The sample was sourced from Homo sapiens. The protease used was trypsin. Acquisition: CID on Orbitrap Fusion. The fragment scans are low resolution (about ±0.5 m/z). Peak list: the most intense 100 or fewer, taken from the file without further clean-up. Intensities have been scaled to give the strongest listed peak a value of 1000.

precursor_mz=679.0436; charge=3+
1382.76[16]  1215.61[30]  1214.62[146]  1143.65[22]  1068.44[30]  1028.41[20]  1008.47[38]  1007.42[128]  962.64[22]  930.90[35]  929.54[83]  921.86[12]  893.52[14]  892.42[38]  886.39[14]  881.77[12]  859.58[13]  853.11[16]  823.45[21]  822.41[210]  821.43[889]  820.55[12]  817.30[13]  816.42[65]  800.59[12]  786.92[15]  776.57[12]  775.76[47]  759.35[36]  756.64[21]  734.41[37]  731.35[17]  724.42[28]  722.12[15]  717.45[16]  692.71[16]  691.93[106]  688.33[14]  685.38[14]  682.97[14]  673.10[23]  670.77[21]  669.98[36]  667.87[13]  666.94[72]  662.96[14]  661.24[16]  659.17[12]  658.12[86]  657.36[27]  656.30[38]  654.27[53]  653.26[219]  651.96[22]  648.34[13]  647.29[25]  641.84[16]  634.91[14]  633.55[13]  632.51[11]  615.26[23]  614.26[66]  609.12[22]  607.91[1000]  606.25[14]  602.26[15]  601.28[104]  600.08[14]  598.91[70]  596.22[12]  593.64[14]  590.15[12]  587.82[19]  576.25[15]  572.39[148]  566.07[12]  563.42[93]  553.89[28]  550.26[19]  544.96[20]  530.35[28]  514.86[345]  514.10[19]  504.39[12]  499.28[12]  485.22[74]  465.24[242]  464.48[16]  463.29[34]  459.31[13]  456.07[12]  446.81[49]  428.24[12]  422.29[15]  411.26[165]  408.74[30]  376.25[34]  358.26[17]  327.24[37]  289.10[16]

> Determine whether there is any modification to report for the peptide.
Yes (a TMT 6/10/11-plex tag on the N-terminus).

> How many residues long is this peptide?
20 amino acid residues.

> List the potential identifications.
[TMT6plex]-QTAASAGLVDAPAPAPAAAR [0.99]

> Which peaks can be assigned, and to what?
* 607.91 = b11^2+
* 821.43 = y9
* 514.86 = b9^2+
* 465.24 = b8^2+
* 653.26 = y7
* 822.41 = y9 M+1
* 411.26 = y9^2+
* 572.39 = b10^2+
* 1214.62 = b11
* 1007.42 = y11
* 691.93 = b13^2+
* 601.28 = b4
* 563.42 = b10-H2O^2+
* 929.54 = b8
* 485.22 = y5
* 598.91 = b11-H2O^2+
* 816.42 = b7
* 654.27 = y7 M+1
* 446.81 = y10^2+
* 656.30 = b12^2+
* 1008.47 = y11 M+1
* 892.42 = y10
* 327.24 = y7^2+
* 759.35 = b6
* 930.90 = b19^2+
* 1215.61 = b11 M+1
* 553.89 = y12^2+
* 724.42 = y8
* 530.35 = b3
* 647.29 = b12-H2O^2+
* 1143.65 = b10
* 1028.41 = b9
* 602.26 = b4 M+1
* 893.52 = y10 M+1
* 817.30 = b7 M+1

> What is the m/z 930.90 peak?
That peak, m/z 930.90, is b19^2+: the first 19 residues (QTAASAGLVDAPAPAPAAA), charge 2+.

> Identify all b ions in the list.
b3, b4, b6, b7, b8, b9, b10, b11, b12, b13 and b19.